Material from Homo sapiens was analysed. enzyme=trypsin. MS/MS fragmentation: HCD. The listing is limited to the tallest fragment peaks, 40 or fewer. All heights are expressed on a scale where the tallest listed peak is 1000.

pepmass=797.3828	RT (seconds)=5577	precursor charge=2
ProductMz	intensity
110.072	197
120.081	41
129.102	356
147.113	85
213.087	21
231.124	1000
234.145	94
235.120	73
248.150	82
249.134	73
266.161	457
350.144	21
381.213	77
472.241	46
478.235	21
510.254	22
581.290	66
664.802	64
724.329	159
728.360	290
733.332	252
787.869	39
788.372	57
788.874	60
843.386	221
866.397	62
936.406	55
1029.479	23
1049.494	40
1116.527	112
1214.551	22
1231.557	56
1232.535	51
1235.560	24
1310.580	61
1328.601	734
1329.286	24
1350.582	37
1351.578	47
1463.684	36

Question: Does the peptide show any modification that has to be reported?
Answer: Yes, it carries deamidation on N8.

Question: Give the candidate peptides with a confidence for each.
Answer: KHPDSSVN[+0.9840]FAEFSK, almost certain, 99%

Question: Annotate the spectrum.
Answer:
147.113,y1 +K
234.145,y2 +S
381.213,y3 +F
510.254,y4 +E
581.290,y5 +A
728.360,y6 +F
843.386,y7 +N[+0.9840]
1029.479,y9 +SV
1116.527,y10 +S
1231.557,y11 +D
1328.601,y12 +P
664.802,y12++
733.332,y13++ +H
266.161,b2 +KH
478.235,b4 +PD
866.397,b8
724.329,b13++
129.102,y1-H2O
1310.580,y12-H2O
248.150,b2-H2O
249.134,b2-NH3
788.372,precursor-H2O++
788.874,precursor-NH3++
213.087,int(PD)
235.120,int(HP)
350.144,int(HPD)
110.072,imm H
120.081,imm F

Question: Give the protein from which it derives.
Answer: High mobility group protein B2 (HMGB2, P26583), residues 30 to 43.

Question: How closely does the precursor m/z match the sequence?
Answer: The calculated value is m/z 797.3808, and the resulting error is +2.5 ppm.

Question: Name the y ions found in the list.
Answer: y1, y2, y3, y4, y5, y6, y7, y9, y10, y11, y12 and y13.

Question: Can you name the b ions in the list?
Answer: b2, b4, b8 and b13.